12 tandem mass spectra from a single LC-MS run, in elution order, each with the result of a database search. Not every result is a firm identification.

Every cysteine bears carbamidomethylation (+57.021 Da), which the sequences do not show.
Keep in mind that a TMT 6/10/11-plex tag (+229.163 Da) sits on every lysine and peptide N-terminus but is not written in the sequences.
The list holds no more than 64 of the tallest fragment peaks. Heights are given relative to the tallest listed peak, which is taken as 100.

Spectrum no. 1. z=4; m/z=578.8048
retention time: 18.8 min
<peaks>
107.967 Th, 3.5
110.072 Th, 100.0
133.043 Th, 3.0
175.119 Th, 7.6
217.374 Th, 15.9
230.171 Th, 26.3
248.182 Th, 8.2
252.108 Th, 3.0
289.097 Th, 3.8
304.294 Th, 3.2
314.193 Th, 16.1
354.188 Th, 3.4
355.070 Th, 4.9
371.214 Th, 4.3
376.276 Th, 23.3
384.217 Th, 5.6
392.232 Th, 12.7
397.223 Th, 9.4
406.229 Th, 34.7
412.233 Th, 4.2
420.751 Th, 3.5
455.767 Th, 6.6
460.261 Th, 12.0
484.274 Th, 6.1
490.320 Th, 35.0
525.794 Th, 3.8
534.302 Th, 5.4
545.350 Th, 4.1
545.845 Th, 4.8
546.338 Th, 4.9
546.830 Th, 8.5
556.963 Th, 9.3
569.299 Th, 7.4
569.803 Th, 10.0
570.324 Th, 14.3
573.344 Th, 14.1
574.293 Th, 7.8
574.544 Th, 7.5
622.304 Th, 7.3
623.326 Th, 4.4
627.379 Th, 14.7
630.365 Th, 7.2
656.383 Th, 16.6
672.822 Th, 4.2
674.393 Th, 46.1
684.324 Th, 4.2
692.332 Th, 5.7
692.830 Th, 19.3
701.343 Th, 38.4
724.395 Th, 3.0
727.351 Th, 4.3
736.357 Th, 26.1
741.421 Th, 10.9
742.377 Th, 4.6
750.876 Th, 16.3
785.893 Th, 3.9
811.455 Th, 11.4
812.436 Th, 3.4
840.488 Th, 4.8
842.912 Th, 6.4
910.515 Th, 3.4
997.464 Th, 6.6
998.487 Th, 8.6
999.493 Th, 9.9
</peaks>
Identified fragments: 376.28 [y1], 490.32 [y2], 627.38 [y3], 314.19 [y3(2+)], 741.42 [y4], 371.21 [y4(2+)], 840.49 [y5], 420.75 [y5(2+)], 622.30 [y8(2+)], 701.34 [y10(2+)], 750.88 [y11(2+)], 460.26 [b2], 573.34 [b3], 674.39 [b4], 811.46 [b5], 406.23 [b5(2+)], 910.52 [b6], 455.77 [b6(2+)], 484.27 [b7(2+)], 736.36 [b11(2+)], 785.89 [b12(2+)], 842.91 [b13(2+)], 724.40 [y4-17], 412.23 [y5-17(2+)], 692.33 [y10-18(2+)], 692.83 [y10-17(2+)], 656.38 [b4-18], 397.22 [b5-18(2+)], 525.79 [b8-18(2+)], 727.35 [b11-18(2+)], 545.35 [a3], 574.29 [p-17(4+)], 252.11 [NH internal], 289.10 [CQ internal], 110.07 [H immonium], 133.04 [C(cam) immonium], 230.17 [whole tag], 574.54 [p-17(4+) M+1]
Plausible peptides: {"TEITHVGTCQDVNHNK at M+1": "99%"}

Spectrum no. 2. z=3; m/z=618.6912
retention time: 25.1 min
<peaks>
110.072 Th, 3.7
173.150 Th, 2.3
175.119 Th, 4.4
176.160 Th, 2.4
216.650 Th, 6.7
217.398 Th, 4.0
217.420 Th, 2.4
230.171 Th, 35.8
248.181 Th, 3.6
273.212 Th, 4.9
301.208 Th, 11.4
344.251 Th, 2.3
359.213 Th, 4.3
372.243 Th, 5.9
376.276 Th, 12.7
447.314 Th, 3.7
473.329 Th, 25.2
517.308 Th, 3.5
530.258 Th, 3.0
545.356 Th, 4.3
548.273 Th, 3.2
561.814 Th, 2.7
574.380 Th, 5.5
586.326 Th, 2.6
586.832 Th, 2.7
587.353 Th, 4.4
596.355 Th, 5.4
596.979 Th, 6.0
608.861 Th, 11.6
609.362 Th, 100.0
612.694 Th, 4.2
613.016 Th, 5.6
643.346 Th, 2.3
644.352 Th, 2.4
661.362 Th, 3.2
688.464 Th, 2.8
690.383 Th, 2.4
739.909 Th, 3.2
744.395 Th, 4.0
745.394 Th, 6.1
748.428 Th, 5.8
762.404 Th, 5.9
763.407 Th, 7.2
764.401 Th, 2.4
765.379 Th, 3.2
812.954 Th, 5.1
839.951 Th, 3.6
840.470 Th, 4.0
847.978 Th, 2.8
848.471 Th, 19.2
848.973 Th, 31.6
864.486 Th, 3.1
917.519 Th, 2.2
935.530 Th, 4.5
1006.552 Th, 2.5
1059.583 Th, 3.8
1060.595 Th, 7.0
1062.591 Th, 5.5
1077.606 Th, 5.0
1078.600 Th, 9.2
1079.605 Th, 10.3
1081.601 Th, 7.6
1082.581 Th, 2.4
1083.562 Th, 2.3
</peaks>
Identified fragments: 376.28 [y1], 447.31 [y2], 545.36 [y6(2+)], 748.43 [y9(2+)], 359.21 [b1], 561.81 [b5(2+)], 612.69 [p-18(3+)], 613.02 [p-17(3+)], 230.17 [whole tag]
Plausible peptides: {"ENYEKN[Deamidated]GLAK": "55%", "other": "45%"}

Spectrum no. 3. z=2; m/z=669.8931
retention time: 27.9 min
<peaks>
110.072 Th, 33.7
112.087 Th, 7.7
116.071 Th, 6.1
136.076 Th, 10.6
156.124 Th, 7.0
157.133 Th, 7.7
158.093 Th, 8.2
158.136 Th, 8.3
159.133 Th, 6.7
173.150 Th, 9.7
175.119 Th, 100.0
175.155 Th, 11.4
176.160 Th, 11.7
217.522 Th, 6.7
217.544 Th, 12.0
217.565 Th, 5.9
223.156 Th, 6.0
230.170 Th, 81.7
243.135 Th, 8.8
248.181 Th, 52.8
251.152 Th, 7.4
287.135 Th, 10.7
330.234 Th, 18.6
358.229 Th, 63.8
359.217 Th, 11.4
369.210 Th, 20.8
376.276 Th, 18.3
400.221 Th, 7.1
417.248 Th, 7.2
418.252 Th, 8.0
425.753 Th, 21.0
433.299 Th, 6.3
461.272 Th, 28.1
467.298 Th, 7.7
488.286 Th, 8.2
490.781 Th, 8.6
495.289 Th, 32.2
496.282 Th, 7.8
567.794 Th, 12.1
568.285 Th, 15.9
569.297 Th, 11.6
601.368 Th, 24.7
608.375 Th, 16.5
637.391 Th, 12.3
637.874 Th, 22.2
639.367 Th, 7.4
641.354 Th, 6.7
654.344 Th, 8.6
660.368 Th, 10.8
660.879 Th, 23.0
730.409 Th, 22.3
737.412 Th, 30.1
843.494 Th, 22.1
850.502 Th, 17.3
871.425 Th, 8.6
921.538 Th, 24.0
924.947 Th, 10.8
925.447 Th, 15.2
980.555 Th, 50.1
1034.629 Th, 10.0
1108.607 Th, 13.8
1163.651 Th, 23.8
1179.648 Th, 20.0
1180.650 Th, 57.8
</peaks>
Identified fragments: 175.12 [y1], 417.25 [y3], 488.29 [y4], 601.37 [y5], 730.41 [y6], 843.49 [y7], 980.56 [y8], 490.78 [y8(2+)], 358.23 [b1], 495.29 [b2], 608.38 [b3], 737.41 [b4], 369.21 [b4(2+)], 850.50 [b5], 425.75 [b5(2+)], 921.54 [b6], 461.27 [b6(2+)], 1034.63 [b7], 1163.65 [b8], 158.09 [y1-17], 287.14 [y2-17], 400.22 [y3-17], 330.23 [a1], 467.30 [a2], 660.88 [p-17(2+)], 223.16 [HI-28 internal], 243.14 [IE internal], 251.15 [HI internal], 110.07 [H immonium], 112.09 [R-17 immonium], 230.17 [whole tag]
Plausible peptides: {"QHIELALER at M+1": "99%"}

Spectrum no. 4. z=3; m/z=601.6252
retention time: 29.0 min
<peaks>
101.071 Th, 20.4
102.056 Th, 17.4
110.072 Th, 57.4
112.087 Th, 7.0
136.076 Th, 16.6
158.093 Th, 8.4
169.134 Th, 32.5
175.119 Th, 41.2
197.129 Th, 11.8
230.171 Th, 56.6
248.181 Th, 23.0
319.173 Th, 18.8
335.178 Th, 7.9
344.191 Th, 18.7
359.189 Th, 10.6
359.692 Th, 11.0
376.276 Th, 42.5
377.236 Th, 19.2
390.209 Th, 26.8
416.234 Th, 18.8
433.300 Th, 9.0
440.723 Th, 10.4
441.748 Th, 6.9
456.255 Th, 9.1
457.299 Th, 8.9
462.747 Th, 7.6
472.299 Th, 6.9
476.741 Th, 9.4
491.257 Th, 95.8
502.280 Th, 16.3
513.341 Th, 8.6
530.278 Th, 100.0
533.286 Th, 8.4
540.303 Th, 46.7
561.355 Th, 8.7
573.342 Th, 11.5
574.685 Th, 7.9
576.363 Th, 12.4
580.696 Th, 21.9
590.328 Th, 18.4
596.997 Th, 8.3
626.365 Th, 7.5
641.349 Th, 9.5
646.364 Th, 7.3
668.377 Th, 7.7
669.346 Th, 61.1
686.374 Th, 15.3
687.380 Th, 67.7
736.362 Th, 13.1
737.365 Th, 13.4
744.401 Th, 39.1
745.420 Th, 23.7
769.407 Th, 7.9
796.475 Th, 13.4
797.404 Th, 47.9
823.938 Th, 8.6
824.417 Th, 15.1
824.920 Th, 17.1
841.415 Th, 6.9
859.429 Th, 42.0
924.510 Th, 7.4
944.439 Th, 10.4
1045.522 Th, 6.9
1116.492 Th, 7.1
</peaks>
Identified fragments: 175.12 [y1], 319.17 [y3], 390.21 [y4], 491.26 [y5], 590.33 [y6], 687.38 [y7], 344.19 [y7(2+)], 744.40 [y8], 859.43 [y9], 377.24 [b1], 540.30 [b2], 669.35 [b3], 797.40 [b4], 944.44 [b5], 1116.49 [b7], 158.09 [y1-17], 841.42 [y9-18], 641.35 [a3], 769.41 [a4], 169.13 [PV-28 internal], 197.13 [PV internal], 101.07 [Q immonium], 102.06 [E immonium], 112.09 [R-17 immonium], 136.08 [Y immonium], 230.17 [whole tag]
Plausible peptides: {"FYEQM[Oxidation]N[Deamidated]GPVTAGSR": "99%"}

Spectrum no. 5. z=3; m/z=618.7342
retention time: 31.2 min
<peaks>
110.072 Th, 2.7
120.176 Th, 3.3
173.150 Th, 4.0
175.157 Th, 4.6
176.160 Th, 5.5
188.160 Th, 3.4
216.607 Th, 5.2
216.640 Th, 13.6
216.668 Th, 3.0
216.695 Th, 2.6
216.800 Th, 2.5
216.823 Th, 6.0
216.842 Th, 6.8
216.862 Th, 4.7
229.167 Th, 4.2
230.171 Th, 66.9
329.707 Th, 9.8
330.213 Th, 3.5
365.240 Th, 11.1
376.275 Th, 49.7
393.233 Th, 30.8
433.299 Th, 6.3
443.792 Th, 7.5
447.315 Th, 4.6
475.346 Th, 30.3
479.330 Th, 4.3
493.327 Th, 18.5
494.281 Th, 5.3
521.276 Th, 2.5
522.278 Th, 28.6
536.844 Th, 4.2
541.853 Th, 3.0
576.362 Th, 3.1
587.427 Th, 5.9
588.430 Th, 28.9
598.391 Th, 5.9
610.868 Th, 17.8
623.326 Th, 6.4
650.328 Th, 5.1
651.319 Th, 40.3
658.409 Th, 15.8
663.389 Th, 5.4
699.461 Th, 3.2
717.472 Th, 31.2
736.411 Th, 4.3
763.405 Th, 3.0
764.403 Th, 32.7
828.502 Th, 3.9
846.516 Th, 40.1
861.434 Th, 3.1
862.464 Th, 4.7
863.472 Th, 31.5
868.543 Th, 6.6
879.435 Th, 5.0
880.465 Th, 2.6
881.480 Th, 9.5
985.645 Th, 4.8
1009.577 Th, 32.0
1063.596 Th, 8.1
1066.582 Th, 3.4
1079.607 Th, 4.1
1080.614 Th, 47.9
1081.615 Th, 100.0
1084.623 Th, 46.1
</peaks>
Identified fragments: 376.28 [y1], 433.30 [y2], 658.41 [y4], 329.71 [y4(2+)], 868.54 [y6], 587.43 [b1], 443.79 [b4(2+)], 985.65 [b5], 493.33 [b5(2+)], 541.85 [b6(2+)], 598.39 [b7(2+)], 230.17 [whole tag], 588.43 [b1 M+1]
Plausible peptides: {"KPTTVPLPQGK at M+1": "80%", "other": "20%"}

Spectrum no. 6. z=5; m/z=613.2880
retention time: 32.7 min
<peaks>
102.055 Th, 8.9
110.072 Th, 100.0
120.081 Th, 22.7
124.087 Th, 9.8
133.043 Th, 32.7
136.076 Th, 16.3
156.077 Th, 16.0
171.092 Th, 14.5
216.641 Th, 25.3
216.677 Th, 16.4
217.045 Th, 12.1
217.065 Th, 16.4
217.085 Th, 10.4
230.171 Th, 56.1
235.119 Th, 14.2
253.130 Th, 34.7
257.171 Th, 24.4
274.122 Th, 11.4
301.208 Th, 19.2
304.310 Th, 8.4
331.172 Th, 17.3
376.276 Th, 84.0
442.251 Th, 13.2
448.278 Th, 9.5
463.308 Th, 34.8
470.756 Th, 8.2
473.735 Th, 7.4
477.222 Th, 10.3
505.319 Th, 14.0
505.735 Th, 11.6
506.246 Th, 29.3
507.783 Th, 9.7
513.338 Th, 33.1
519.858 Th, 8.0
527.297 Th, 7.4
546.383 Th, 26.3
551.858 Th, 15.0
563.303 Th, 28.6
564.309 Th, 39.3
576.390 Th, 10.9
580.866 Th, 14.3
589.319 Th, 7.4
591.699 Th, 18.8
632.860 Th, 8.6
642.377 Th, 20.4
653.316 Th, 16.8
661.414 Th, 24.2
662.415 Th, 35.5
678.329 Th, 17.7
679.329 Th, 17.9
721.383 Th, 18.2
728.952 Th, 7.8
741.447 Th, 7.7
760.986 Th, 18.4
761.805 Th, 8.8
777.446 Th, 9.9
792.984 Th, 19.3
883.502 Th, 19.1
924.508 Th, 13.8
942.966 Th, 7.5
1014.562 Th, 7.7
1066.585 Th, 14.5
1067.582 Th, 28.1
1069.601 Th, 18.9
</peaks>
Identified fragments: 376.28 [y1], 513.34 [y2], 257.17 [y2(2+)], 642.38 [y3], 741.45 [y4], 1014.56 [y6], 507.78 [y6(2+)], 632.86 [y8(2+)], 506.25 [b2], 653.32 [b3], 761.81 [b10(2+)], 442.25 [b2-64], 589.32 [b3-64], 102.06 [E immonium], 110.07 [H immonium], 120.08 [F immonium], 133.04 [C(cam) immonium], 230.17 [whole tag]
Plausible peptides: {"EM[Oxidation]FCPEHGECICHICLVEHK at M+3": "90%"}

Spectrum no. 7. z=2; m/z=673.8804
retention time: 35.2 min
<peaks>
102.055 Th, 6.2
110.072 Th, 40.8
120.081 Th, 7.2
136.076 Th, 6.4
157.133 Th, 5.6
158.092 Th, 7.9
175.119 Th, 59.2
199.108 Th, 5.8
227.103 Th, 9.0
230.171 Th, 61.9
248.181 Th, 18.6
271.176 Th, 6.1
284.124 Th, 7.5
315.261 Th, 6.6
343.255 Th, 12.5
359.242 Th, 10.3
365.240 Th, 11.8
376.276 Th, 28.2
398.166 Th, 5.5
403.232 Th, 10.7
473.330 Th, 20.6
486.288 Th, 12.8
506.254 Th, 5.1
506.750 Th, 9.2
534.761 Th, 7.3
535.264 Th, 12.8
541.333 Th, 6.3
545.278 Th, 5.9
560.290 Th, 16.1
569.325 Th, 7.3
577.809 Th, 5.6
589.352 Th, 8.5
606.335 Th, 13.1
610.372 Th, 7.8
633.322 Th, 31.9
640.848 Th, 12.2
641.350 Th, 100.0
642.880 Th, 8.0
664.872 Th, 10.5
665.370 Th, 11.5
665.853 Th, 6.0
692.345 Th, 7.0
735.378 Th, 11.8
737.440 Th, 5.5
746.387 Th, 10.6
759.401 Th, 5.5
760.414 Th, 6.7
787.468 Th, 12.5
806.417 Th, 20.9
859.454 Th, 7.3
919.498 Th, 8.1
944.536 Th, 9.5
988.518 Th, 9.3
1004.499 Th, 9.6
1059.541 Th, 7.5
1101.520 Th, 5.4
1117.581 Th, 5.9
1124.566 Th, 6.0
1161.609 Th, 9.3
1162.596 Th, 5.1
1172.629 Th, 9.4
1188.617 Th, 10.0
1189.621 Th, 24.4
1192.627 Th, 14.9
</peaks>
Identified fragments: 175.12 [y1], 359.24 [y3], 787.47 [y7], 560.29 [b3], 746.39 [b5], 988.52 [b7], 1059.54 [b8], 1172.63 [b9], 158.09 [y1-17], 271.18 [y2-17], 664.87 [p-18(2+)], 665.37 [p-17(2+)], 102.06 [E immonium], 230.17 [whole tag]
Plausible peptides: {"SQN[Deamidated]SVLEAIR": "85%", "SQ[Deamidated]NSVLEAIR": "10%"}
Positional isomers that this scan does not fully resolve.

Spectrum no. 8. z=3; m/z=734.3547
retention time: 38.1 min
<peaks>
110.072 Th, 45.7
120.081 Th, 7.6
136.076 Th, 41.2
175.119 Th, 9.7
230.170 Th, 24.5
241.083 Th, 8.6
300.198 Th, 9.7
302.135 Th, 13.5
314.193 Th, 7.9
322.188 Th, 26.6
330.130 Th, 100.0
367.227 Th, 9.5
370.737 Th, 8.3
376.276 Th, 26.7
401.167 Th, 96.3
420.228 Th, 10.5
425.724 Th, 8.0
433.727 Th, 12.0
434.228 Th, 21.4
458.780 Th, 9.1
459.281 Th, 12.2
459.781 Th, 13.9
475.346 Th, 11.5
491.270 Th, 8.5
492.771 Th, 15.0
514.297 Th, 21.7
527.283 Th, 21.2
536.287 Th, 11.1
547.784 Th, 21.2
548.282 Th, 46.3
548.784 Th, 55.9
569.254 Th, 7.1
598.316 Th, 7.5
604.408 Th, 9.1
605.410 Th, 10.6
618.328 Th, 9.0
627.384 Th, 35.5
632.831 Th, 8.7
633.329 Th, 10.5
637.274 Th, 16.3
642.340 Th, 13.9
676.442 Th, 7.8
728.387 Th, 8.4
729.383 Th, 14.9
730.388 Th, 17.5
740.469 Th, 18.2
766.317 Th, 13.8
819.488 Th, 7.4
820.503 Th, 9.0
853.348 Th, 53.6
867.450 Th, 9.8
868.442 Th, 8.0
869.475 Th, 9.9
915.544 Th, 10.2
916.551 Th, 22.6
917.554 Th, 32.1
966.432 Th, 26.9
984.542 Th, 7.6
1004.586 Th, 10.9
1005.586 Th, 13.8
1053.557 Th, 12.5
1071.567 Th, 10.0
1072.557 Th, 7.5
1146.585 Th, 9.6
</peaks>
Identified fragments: 175.12 [y1], 637.27 [y5], 766.32 [y6], 853.35 [y7], 966.43 [y8], 367.23 [b1], 514.30 [b2], 627.38 [b3], 314.19 [b3(2+)], 740.47 [b4], 370.74 [b4(2+)], 984.54 [b6], 492.77 [b6(2+)], 1071.57 [b7], 536.29 [b7(2+)], 1053.56 [b7-18], 527.28 [b7-18(2+)], 110.07 [H immonium], 120.08 [F immonium], 136.08 [Y immonium], 230.17 [whole tag]
Plausible peptides: {"HFIIEDSYLSENTCSR at M+1": "90%"}

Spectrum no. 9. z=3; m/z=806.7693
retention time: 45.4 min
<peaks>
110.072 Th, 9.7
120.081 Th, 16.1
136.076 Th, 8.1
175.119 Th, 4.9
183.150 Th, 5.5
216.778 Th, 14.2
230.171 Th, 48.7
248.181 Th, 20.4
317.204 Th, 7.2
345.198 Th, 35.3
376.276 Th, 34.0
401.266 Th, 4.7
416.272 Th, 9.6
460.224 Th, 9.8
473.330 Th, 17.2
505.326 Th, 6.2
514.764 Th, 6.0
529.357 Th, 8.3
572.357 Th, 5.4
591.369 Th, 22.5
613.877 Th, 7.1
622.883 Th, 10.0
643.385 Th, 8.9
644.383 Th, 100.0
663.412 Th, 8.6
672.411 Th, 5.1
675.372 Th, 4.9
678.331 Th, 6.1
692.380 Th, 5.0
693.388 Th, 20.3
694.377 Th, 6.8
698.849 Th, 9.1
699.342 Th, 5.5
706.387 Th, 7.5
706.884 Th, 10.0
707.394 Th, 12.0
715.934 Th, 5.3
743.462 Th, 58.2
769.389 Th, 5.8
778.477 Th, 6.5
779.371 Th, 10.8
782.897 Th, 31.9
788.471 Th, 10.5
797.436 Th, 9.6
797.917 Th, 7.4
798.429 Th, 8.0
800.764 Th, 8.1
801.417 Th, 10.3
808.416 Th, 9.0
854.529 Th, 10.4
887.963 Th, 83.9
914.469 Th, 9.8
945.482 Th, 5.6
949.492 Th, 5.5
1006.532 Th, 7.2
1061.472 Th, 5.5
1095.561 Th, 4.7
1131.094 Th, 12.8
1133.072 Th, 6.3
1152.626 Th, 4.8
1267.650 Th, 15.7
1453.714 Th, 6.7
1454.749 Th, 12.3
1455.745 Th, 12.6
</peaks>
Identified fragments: 376.28 [y1], 591.37 [y4], 706.39 [y5], 1006.53 [y8], 698.85 [y12(2+)], 782.90 [y14(2+)], 887.96 [y16(2+)], 945.48 [y17(2+)], 317.20 [b1], 416.27 [b2], 529.36 [b3], 644.38 [b4], 854.53 [b6], 800.76 [p-18(3+)], 230.17 [whole tag]
Plausible peptides: {"SVIDPIPAPVGDSNVDSGAK, carrying a sodium ion in place of a proton (+21.982 Da) at an undetermined site": "90%"}

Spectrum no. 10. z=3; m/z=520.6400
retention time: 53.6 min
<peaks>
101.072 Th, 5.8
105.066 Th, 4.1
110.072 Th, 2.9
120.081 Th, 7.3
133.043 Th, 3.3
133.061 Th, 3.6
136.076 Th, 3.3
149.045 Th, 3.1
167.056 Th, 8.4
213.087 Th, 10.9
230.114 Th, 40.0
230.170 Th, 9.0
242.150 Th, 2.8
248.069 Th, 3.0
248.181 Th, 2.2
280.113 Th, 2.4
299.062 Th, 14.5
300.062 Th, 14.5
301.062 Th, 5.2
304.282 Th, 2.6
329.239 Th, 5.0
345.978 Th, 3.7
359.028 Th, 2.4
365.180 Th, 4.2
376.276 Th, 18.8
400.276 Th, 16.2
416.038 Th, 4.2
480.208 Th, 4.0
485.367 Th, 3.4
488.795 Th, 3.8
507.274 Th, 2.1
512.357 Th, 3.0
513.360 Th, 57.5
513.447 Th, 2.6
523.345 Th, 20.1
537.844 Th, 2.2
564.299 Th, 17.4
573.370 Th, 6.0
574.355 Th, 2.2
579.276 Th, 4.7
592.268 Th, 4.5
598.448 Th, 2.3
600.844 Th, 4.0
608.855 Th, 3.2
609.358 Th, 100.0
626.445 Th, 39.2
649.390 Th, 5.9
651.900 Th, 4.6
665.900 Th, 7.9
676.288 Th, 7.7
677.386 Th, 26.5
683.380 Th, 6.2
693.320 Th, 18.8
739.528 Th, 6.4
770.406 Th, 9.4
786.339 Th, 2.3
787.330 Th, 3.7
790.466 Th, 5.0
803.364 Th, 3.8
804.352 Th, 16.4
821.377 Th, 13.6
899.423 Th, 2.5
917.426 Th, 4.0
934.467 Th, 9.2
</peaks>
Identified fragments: 133.06 [y1], 230.11 [y2], 480.21 [y4], 579.28 [y5], 693.32 [y6], 821.38 [y7], 934.47 [y8], 329.24 [b1], 400.28 [b2], 513.36 [b3], 626.45 [b4], 739.53 [b5], 213.09 [y2-17], 676.29 [y6-17], 803.36 [y7-18], 804.35 [y7-17], 485.37 [a3], 598.45 [a4], 242.15 [LQ internal], 101.07 [Q immonium], 230.17 [whole tag]
Plausible peptides: {"VALILQNVDLPN + a sodium ion in place of a proton (+21.982 Da) (site open)": "90%"}

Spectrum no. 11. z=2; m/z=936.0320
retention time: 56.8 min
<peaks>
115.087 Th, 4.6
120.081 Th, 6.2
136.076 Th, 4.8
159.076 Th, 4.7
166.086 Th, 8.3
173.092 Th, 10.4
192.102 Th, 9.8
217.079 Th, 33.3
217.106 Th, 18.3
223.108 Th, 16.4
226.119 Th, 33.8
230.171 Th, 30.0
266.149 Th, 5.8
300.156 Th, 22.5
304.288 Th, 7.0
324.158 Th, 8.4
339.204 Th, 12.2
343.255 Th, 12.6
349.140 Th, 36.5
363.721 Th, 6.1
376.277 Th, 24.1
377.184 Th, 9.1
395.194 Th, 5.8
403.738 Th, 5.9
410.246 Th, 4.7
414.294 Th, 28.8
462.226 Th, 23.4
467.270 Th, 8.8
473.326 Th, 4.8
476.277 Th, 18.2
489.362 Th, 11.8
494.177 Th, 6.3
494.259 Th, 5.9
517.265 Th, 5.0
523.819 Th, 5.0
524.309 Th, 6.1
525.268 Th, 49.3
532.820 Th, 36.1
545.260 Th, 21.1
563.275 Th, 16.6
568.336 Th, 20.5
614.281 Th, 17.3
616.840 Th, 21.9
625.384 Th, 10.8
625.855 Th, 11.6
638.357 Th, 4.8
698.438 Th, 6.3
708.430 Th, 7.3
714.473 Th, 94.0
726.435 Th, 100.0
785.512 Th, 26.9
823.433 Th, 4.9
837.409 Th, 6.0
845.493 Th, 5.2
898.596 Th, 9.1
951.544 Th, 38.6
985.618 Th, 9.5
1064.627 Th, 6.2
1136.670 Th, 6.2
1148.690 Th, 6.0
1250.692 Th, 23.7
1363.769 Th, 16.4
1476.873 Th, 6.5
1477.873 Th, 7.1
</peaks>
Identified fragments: 166.09 [y1], 223.11 [y2], 324.16 [y3], 395.19 [y4], 343.26 [b1], 414.29 [b2], 625.38 [b4], 726.44 [b5], 951.54 [b7], 1064.63 [b8], 1250.69 [b10], 1363.77 [b11], 1476.87 [b12], 377.18 [y4-18], 708.43 [b5-18], 698.44 [a5], 300.16 [LAD internal], 339.20 [PQL internal], 525.27 [PQLAD internal], 120.08 [F immonium], 230.17 [whole tag], 1477.87 [b12 M+1]
Plausible peptides: {"IAPNTPQLADLIATGF": "99%"}

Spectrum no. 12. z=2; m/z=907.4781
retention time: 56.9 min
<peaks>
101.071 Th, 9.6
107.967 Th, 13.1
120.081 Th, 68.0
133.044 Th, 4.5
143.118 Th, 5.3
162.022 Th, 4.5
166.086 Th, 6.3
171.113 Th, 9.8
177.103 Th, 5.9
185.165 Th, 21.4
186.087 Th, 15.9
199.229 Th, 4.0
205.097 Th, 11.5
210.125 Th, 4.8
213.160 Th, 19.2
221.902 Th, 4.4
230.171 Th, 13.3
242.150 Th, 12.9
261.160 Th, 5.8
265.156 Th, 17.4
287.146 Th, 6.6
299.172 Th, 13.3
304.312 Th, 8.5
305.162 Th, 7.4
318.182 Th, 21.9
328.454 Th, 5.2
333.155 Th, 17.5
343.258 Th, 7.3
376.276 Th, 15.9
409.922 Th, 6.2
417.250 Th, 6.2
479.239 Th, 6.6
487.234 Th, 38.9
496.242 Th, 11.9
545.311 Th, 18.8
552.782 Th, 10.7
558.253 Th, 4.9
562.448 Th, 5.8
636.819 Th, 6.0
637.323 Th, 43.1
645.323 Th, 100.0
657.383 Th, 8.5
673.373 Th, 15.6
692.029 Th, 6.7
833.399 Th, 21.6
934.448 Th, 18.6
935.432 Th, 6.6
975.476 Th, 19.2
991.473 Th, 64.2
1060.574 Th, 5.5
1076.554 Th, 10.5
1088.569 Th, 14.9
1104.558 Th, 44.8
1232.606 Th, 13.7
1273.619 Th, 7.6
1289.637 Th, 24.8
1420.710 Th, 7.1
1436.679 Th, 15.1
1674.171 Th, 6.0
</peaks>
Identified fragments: 166.09 [y1], 265.16 [y2], 343.26 [b1], 545.31 [b3], 673.37 [b4], 833.40 [b5], 934.45 [b6], 991.47 [b7], 1104.56 [b8], 1232.61 [b9], 1289.64 [b10], 1436.68 [b11], 1076.55 [a8], 299.17 [GLQ internal], 318.18 [GFL internal], 333.16 [QGF internal], 417.25 [GFLV internal], 101.07 [Q immonium], 120.08 [F immonium], 133.04 [C(cam) immonium], 230.17 [whole tag]
Plausible peptides: {"LSDQCTGLQGFLVF": "90%"}

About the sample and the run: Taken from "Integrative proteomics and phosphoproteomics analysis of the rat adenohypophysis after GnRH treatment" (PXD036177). The biological source of the sample is Rattus norvegicus. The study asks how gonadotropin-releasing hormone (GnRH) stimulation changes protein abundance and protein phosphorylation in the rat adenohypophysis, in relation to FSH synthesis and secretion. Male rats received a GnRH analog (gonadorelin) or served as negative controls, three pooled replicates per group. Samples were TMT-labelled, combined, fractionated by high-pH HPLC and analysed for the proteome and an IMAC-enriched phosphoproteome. Sample conditions: material: adenohypophysis; multiplexed conditions: negative control and GnRH (gonadorelin) treated. Digestion protease: trypsin. Recorded with HCD fragmentation (instrument: Q Exactive HF).